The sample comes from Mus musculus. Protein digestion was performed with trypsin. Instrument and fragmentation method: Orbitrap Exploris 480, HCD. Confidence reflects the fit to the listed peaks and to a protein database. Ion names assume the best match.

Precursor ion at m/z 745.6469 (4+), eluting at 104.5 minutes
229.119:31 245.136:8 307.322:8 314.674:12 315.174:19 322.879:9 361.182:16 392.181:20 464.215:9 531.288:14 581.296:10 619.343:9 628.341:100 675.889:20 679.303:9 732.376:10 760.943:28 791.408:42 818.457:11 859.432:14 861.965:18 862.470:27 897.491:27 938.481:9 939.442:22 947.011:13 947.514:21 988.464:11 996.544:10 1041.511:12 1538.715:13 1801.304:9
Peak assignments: 619.343 y11++, 675.889 y12++, 760.943 y14++, 818.457 y15++, 861.965 y16++, 897.491 y17++, 947.011 y18++, 996.544 y19++, 229.119 b2, 988.464 b10, 862.470 y16++ M+1, 947.514 y18++ M+1
Sequences that fit:
#1 EVPISNGSGFVVASDGLIVTNAHVVADRR	strong, 90%
Modified residues: none | Elemental formula: C129H211N39O42 | Intensity explained: 38% | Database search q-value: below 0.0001 | From protein: Serine protease HTRA2, mitochondrial (Htra2, Q9JIY5) | Species: Mus musculus | Order not shown by the fragments: E1-V2, P3-F10, G16-L17, V19-R29
Likely co-fragmented peptide: DLYANTVLSGGTTM(ox)YPGIADR, charge 3, m/z 744.36; its peaks: 361.182 y3, 392.181 b3, 531.288 y5, 628.341 y6, 791.408 y7